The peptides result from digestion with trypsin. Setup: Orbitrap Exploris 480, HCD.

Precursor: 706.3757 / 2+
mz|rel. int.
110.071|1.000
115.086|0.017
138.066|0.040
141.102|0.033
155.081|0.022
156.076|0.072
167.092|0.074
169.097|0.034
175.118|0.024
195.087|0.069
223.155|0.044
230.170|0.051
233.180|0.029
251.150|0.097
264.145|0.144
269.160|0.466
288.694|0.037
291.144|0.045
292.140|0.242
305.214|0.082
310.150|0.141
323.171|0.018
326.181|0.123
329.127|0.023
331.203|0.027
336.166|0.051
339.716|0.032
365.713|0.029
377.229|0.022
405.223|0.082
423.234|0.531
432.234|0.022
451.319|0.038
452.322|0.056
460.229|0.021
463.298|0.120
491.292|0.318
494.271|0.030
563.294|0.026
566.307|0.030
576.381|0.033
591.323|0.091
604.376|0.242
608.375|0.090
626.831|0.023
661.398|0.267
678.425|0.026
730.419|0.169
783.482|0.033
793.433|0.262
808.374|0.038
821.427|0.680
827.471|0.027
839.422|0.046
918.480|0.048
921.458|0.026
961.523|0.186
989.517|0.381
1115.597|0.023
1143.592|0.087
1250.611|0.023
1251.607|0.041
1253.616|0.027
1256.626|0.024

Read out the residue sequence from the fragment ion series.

The precursor m/z of 706.3757 at charge 2+ translates to a neutral mass of 1410.737 Da.

y ladder from the C-terminus, baseline water + proton = 19.018:
y2 269.160: +250.142 = possibly H + L/I
y3 326.181: +57.021 = G
y4 423.234: +97.053 = P
y5 494.271: +71.037 = A
y6 591.323: +97.052 = P
y8 808.374: +217.051 = possibly C(+57.02) + G
y9 921.458: +113.084 = L/I
MH+ exceeds the last y ion by 490.29, corresponding to W with the terminal +304.21

b series, N-terminal residue first, counted from a proton (1.007):
b1 491.292: +490.285 = W with the terminal +304.21
b2 604.376: +113.084 = L/I
b3 661.398: +57.022 = G
b4 821.427: +160.029 = C(+57.02)
b5 918.480: +97.053 = P
b6 989.517: +71.037 = A
b8 1143.592: +154.075 = possibly G + P
From the end of the b ladder to the whole peptide (MH+, less water): 250.14 = possibly H + L/I

The steps fix [+304.2071]-WLGC[+57.0215]PAPG[250.142 Da], where a mass stands for residues that they leave open. Read L as L or I.

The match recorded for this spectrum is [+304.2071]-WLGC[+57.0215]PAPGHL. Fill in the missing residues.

- HL: calculated 250.143, observed 250.142
Calculated mass 1410.740 Da; observed 1410.737 Da.

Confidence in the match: 99%
Assignments: imm H (110.071), int(PA-CO) (141.102), int(PG) (155.081), int(GH-CO) (167.092), int(PA) (169.097), int(GH) (195.087), y(2)-H2O (251.150), y(2) (269.160), int(PGH) (292.140), tag ion (305.214), int(PAPG) (323.171), y(3) (326.181), int(C[+57.0215]PA) (329.127), y(4)-H2O (405.223), y(4) (423.234), int(PAPGH) (460.229), a(1) (463.298), b(1) (491.292), y(5) (494.271), a(2) (576.381), y(6) (591.323), b(2) (604.376), b(3) (661.398), a(4) (793.433), y(8) (808.374), b(4) (821.427), b(5) (918.480), y(9) (921.458), a(6) (961.523), b(6) (989.517), a(8) (1115.597), b(8) (1143.592)